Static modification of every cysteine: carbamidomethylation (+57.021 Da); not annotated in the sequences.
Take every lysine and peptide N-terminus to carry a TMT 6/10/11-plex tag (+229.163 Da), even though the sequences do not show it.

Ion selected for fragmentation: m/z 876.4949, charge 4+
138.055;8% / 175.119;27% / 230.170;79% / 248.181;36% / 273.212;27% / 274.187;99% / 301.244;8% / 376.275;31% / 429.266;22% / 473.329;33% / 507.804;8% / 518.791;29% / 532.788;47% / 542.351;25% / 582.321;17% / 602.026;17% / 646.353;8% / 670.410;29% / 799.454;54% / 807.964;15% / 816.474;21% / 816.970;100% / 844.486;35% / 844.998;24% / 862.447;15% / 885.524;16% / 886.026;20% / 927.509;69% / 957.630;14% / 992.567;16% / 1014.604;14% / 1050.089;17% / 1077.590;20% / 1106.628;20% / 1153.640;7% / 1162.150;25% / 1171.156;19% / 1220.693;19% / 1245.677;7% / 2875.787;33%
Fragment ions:
* 175.119 = y1 +R
* 274.187 = y2 +V
* 1014.604 = y9
* 507.804 = y9++
* 885.524 = y14++
* 992.567 = y16++ +VD
* 1050.089 = y17++ +D
* 1106.628 = y18++ +I
* 429.266 = b2 +AQ
* 542.351 = b3 +I
* 670.410 = b4 +Q
* 799.454 = b5 +E
* 927.509 = b6 +Q
* 532.788 = b7++ +H
* 582.321 = b8++ +V
* 646.353 = b9++ +Q
* 1162.150 = y19-NH3++
* 273.212 = a1
* 230.170 = cleaved tag
* 886.026 = y14++ isotope
Peptide: AQIQEQHVQIDVDVSKPDLTAALRDVR
Probability: 0.90
Molecular formula: C146[13C]8H258N42[15N]2O48; Theoretical neutral mass: 3501.9309 Da; Precursor error: +5.6 ppm; Share of listed intensity explained: 57%; Bond coverage: 14 of 26; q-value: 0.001; Source protein: Vimentin (VIM, P08670); Organism: Homo sapiens; Neutral mass: 3501.950 Da; Termini: one end was not made by the enzyme

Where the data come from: Organism(s): Homo sapiens. Digestion enzyme: trypsin. How were the spectra acquired? On Q Exactive, using HCD.